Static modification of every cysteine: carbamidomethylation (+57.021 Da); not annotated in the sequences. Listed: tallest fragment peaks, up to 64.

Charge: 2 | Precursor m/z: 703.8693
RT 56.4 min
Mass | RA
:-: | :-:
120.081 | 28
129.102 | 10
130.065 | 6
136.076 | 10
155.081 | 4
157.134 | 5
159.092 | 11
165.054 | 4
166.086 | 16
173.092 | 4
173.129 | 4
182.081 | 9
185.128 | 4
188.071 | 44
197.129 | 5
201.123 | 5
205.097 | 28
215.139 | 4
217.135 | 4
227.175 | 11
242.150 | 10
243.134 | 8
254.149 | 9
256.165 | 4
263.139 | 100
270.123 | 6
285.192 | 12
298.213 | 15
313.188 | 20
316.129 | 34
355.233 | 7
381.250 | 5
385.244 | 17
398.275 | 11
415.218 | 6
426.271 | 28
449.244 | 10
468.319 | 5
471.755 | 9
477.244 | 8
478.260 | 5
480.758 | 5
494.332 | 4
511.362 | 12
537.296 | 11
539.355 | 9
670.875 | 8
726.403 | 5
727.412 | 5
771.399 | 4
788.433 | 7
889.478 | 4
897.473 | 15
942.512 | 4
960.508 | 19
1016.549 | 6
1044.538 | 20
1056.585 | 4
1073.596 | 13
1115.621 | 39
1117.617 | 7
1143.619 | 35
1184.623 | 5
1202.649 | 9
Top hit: SKNFPTITALEW, probability 0.99
PTMs: none | Calculated mass: 1405.7242 Da | Mass error: -0.1 ppm | Cleavages seen: 6 of 11 | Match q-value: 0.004 | From protein: WD repeat-containing protein 11 (WDR11, Q9BZH6) | Protein positions: 607-618 | Taxon: Homo sapiens | Peptide ends: one end was not made by the enzyme
Fragment matches:
205.10,y1
477.24,b4
788.43,b7
889.48,b8
960.51,b9
480.76,b9++
1073.60,b10
537.30,b10++
1202.65,b11
316.13,y2-H2O
771.40,b7-NH3
942.51,b9-H2O
471.76,b9-H2O++
1056.59,b10-NH3
1184.62,b11-H2O
415.22,internal-TALE
120.08,immonium F
159.09,immonium W

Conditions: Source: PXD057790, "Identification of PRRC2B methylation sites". Origin (species): Homo sapiens. Recorded for this sample: strain: HEK 293T; extract: chymotrypsin digest. Digestion protease: chymotrypsin. Run on Q Exactive, fragmented with HCD.